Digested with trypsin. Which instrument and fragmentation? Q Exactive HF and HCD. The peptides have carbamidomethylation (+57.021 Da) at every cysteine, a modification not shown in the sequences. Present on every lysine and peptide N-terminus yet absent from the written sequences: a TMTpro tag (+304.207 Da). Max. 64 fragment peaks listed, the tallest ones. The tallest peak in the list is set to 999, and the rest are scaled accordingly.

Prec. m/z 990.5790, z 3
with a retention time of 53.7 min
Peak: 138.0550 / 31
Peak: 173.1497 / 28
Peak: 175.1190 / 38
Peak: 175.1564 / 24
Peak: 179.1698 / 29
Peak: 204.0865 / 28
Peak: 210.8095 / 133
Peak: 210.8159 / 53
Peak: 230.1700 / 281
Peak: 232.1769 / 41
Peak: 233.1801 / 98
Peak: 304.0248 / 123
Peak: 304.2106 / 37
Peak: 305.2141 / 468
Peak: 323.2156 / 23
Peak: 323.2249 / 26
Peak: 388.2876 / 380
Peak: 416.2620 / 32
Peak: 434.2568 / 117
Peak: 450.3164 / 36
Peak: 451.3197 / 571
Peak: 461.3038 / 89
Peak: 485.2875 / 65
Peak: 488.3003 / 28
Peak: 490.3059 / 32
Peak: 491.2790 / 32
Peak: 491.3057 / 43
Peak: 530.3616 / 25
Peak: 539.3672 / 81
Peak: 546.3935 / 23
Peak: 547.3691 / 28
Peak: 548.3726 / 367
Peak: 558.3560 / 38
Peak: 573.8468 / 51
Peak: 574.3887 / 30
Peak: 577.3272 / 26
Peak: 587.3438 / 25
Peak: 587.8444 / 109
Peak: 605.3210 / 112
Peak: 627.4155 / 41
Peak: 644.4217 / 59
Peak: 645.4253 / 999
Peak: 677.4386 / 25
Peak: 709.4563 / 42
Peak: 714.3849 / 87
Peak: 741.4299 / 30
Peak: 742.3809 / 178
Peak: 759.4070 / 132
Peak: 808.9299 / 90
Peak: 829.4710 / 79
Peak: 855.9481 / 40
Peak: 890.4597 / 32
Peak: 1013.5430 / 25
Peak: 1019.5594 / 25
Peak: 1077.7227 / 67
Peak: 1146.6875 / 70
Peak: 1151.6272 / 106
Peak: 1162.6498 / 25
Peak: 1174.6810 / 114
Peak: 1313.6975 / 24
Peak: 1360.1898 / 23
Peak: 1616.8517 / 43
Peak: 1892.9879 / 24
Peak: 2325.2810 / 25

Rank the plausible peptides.
EGNHKPETDYLKPPK (99%)

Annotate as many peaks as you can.
645.4253	y(3)
451.3197	y(1)
305.2141	intact tag
548.3726	y(2)
742.3809	b(4)
434.2568	b(1)
1174.6810	b(5)
605.3210	b(3)
587.8444	b(5)^2
808.9299	b(9)^2
714.3849	a(4)
539.3672	y(4)^2
1146.6875	a(5)
1077.7227	y(4)
1616.8517	b(9)
709.4563	int(YLK)
627.4155	y(3)-18
890.4597	b(10)^2
491.2790	b(2)
741.4299	int(GNHK)
577.3272	a(3)
2325.2810	b(12)
677.4386	y(6)^2
530.3616	y(2)-18
1892.9879	b(11)
546.3935	int(LK)
323.2156	y(3)^2

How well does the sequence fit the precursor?
The calculated value is m/z 990.5782, and the resulting error is +0.8 ppm.